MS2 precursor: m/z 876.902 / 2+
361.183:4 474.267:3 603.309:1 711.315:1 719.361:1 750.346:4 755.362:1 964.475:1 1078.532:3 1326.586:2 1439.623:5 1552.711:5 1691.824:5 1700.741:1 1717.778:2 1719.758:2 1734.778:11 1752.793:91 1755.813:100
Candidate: EALNSC(cam)NK(hib)M(ox)EIEGR (confidence 40%)
Matched peaks: 361.183 (y3+), 474.267 (y4+), 603.309 (y5+), 711.315 (y11-H2O++), 750.346 (y6+), 964.475 (y7+), 1439.623 (y11+), 1552.711 (y12+), 1752.793 (p+)

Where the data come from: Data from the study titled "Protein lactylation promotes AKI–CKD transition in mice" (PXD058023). Sample organism: Mus musculus. Sample details: material: kidney. The digest was prepared with trypsin. Measured on timsTOF Pro. Fragment peaks have been charge-reduced to 1+ wherever their charge could be determined.